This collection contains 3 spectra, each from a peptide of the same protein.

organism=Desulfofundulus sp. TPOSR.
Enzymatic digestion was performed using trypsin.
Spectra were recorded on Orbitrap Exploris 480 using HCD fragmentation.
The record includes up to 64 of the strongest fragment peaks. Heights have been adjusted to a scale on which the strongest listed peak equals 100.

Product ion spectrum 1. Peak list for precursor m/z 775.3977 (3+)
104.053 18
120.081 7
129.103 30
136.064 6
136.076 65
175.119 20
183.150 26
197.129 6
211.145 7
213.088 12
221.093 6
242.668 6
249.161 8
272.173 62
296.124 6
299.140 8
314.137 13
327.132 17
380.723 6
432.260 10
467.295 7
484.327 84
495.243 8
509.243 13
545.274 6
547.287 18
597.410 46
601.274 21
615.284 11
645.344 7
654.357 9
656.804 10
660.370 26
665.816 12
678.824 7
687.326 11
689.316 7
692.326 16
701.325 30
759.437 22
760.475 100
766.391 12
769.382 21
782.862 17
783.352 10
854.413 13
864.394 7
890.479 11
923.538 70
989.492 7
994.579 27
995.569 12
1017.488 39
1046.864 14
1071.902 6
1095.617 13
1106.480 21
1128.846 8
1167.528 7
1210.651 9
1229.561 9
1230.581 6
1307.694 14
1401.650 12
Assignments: 175.12 is y1 +R | 484.33 is y4 +PVI | 242.67 is y4²⁺ | 597.41 is y5 +L | 760.48 is y6 +Y | 923.54 is y7 +Y | 994.58 is y8 +A | 1095.62 is y9 +T | 1210.65 is y10 +D | 1307.69 is y11 +P | 654.36 is y11²⁺ | 221.09 is b2 +YG | 601.27 is b5 +KDH | 854.41 is b8 +PVG | 1017.49 is b9 +Y | 509.24 is b9²⁺ | 1229.56 is b11 +PD | 615.28 is b11²⁺ | 665.82 is b12²⁺ +T | 1401.65 is b13 +A | 701.33 is b13²⁺ | 782.86 is b14²⁺ +Y | 864.39 is b15²⁺ +Y | 467.30 is y4-NH3 | 645.34 is y11-H2O²⁺ | 656.80 is b12-H2O²⁺ | 692.33 is b13-H2O²⁺ | 989.49 is a9 | 769.38 is precursor-H2O³⁺ | 183.15 is LP-CO internal | 197.13 is PV internal | 211.15 is LP internal | 213.09 is PD internal | 296.12 is PDT-H2O internal | 299.14 is YY-CO internal | 314.14 is PDT internal | 327.13 is YY internal | 136.08 is immonium Y
Candidates:
1. YGKDHPVGYPDTAYYLPVIR (0.99)

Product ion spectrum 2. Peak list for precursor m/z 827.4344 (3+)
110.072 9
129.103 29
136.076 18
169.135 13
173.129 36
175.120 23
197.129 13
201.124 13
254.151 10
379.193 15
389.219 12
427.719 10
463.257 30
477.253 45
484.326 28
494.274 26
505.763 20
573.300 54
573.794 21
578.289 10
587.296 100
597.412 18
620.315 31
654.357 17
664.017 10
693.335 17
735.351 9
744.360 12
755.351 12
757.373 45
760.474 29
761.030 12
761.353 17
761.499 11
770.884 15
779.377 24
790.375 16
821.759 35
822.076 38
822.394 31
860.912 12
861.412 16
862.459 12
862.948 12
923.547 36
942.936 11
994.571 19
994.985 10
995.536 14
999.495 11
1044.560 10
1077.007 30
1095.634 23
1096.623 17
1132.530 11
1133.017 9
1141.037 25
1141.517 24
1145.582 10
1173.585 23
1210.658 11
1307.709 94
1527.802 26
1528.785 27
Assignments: 175.12 is y1 +R | 484.33 is y4 +PVI | 597.41 is y5 +L | 760.47 is y6 +Y | 923.55 is y7 +Y | 994.57 is y8 +A | 1095.63 is y9 +T | 1210.66 is y10 +D | 1307.71 is y11 +P | 654.36 is y11²⁺ | 1527.80 is y13 +GY | 862.46 is y15²⁺ +PV | 620.32 is b5 | 757.37 is b6 +H | 379.19 is b6²⁺ | 427.72 is b7²⁺ +P | 477.25 is b8²⁺ +V | 505.76 is b9²⁺ +G | 1173.59 is b10 +Y | 587.30 is b10²⁺ | 693.34 is b12²⁺ +PD | 779.38 is b14²⁺ +TA | 860.91 is b15²⁺ +Y | 578.29 is b10-H2O²⁺ | 735.35 is b13-NH3²⁺ | 821.76 is precursor-NH3³⁺ | 169.14 is PV-CO internal | 197.13 is PV internal | 254.15 is PVG internal | 110.07 is immonium H | 136.08 is immonium Y | 861.41 is b15²⁺ iso1
Candidates:
1. RYGKDHPVGYPDTAYYLPVIR (0.99)

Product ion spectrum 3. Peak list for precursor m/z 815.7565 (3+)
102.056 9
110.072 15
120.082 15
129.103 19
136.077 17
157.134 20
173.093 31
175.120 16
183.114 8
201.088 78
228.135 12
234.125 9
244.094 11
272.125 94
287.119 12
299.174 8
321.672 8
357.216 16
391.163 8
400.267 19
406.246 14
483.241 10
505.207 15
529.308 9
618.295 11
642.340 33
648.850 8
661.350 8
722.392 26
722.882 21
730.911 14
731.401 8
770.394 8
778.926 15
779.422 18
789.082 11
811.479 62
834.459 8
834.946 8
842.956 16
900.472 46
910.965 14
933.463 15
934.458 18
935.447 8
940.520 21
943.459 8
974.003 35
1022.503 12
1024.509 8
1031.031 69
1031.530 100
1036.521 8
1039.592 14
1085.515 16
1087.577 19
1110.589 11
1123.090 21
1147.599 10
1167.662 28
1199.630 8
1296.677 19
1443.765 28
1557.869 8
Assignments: 175.12 is y1 +R | 400.27 is y3 +PK | 529.31 is y4 +E | 811.48 is y7 +PGK | 406.25 is y7²⁺ | 940.52 is y8 +E | 1039.59 is y9 +V | 1167.66 is y11 +GA | 1296.68 is y12 +E | 648.85 is y12²⁺ | 1443.77 is y13 +F | 722.39 is y13²⁺ | 778.93 is y14²⁺ +I | 842.96 is y15²⁺ +Q | 900.47 is y16²⁺ +D | 974.00 is y17²⁺ +F | 1031.03 is y18²⁺ +N | 1087.58 is y19²⁺ +I | 1123.09 is y20²⁺ +A | 201.09 is b2 +AE | 272.13 is b3 +A | 1022.50 is y18-NH3²⁺ | 173.09 is a2 | 228.14 is IN internal | 244.09 is DQ internal | 299.17 is AIN internal | 391.16 is FDQ internal | 505.21 is NFDQ internal | 102.06 is immonium E | 120.08 is immonium F | 779.42 is y14²⁺ iso1 | 1031.53 is y18²⁺ iso1
Candidates:
1. AEAINFDQIFEGAVEPGKEPKR (0.99)

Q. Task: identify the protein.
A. CO-methylating acetyl-CoA synthase (SAMN02745219_00980, A0A1M6DN89, Desulfofundulus thermosubterraneus).

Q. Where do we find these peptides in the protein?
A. AEAINFDQIFEGAVEPGKEPKR (2-23), RYGKDHPVGYPDTAYYLPVIR (49-69), YGKDHPVGYPDTAYYLPVIR (50-69).

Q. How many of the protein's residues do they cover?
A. The protein has 732 residues and they cover 43 of them (6%).